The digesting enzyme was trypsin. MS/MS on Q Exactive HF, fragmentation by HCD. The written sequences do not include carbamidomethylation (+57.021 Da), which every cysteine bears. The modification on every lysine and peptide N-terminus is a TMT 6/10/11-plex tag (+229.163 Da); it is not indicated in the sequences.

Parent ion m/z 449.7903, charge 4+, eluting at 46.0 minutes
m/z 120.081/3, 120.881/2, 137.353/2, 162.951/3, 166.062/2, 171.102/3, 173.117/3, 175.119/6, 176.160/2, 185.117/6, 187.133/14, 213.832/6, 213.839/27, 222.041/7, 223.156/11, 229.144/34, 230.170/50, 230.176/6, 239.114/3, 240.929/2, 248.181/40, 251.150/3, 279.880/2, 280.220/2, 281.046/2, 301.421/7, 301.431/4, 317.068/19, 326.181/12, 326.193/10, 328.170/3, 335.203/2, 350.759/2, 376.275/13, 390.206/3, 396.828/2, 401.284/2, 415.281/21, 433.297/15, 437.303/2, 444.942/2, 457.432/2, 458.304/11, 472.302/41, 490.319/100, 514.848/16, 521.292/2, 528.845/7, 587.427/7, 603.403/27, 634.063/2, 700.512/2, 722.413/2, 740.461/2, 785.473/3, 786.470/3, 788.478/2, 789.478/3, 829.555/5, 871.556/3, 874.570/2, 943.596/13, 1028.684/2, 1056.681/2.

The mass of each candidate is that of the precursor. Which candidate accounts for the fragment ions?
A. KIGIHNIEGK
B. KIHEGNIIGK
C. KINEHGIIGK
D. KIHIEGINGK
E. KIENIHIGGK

Result: E, KIENIHIGGK.

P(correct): 99%
Peaks accounted for:
490.319: y3
230.170: intact tag
472.302: b4++
603.403: y4
415.281: b3++
433.297: y2
943.596: b4
376.275: y1
223.156: internal-IH-CO
528.845: b5++
587.427: b1
829.555: b3
251.150: internal-IH
700.512: b2
350.759: b2++
740.461: y5
1056.681: b5
1028.684: a5